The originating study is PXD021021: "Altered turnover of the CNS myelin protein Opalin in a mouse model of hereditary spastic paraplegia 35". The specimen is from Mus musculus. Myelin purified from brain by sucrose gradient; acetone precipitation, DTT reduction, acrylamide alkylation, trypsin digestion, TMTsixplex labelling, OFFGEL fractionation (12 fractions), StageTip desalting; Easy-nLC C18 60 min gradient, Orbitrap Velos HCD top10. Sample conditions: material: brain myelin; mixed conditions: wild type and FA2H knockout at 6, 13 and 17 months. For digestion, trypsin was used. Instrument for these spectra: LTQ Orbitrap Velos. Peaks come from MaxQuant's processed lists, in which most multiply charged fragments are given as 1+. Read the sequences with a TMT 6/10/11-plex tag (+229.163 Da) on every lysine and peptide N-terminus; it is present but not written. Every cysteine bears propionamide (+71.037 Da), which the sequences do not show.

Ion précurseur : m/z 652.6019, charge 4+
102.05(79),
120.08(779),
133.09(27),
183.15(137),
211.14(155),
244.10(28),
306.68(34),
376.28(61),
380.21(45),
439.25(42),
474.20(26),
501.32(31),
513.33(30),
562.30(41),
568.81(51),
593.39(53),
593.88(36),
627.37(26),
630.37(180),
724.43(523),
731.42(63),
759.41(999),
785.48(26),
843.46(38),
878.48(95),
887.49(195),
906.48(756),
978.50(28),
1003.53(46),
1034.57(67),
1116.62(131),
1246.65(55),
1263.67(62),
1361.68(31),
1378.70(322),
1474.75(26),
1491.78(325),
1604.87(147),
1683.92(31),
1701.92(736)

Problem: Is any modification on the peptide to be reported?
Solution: No modifications to list.

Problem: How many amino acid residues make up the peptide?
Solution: It has 18 residues.

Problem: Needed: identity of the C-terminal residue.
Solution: Lysine (K)

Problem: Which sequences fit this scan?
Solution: LGTEEFPLIDQTFYPNHK (near certain)

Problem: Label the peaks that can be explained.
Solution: Imm-E = 102.05; Imm-F = 120.08; PL-CO internal = 183.15; PL internal = 211.14; y1 = 376.28; PLID internal = 439.25; b3 = 501.32; y2 = 513.33; y3 = 627.37; b4 = 630.37; y4 = 724.43; a5 = 731.42; b5 = 759.41; a6 = 878.48; y5 = 887.49; b6 = 906.48; b7 = 1003.53; y6 = 1034.57; b8 = 1116.62; y8-NH3 = 1246.65; y8 = 1263.67; y9-NH3 = 1361.68; y9 = 1378.70; y10-NH3 = 1474.75; y10 = 1491.78; y11 = 1604.87; y12-H2O = 1683.92; y12 = 1701.92

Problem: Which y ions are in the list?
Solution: y1, y2, y3, y4, y5, y6, y8, y9, y10, y11 and y12.